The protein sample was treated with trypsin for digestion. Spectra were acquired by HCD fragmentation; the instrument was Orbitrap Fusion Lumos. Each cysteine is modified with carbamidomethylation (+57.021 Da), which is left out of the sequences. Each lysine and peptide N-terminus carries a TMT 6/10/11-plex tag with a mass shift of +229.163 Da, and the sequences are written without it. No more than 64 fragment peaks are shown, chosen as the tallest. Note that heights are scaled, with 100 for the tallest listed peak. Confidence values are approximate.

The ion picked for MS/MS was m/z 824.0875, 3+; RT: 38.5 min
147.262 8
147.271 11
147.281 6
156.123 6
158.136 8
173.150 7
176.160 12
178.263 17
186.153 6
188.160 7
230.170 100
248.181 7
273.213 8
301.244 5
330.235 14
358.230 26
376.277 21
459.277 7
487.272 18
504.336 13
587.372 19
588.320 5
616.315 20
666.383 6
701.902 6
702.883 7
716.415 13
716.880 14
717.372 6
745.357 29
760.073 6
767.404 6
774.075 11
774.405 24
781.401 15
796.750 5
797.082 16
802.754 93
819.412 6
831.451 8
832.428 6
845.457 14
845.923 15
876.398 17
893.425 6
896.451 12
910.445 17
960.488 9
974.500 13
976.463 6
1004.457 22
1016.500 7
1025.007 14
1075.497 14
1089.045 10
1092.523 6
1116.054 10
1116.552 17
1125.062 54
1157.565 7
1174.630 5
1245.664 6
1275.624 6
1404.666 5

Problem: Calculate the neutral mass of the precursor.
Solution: Take the m/z, subtract 1.00728, multiply what remains by 3, and you get 2469.241 Da.

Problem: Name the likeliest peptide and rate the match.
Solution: QEEEMQAKEEEM(+15.99)QK, 99%

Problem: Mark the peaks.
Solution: 376.277 [y1] | 504.336 [y2] | 358.230 [b1] | 487.272 [b2] | 616.315 [b3] | 745.357 [b4] | 876.398 [b5] | 1004.457 [b6] | 1075.497 [b7] | 716.880 [b8++] | 781.401 [b9++] | 845.923 [b10++] | 910.445 [b11++] | 587.372 [y3-CH4SO] | 716.415 [y4-CH4SO] | 845.457 [y5-CH4SO] | 974.500 [y6-CH4SO] | 330.235 [a1] | 459.277 [a2] | 588.320 [a3] | 976.463 [a6] | 802.754 [prec-CH4SO+++] | 230.170 [tag ion]

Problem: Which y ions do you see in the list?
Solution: y1 and y2.

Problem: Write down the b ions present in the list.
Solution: b1, b2, b3, b4, b5, b6, b7, b8, b9, b10 and b11.

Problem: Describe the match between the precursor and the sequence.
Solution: m/z calculated: 824.0851. Resulting error: +2.9 ppm.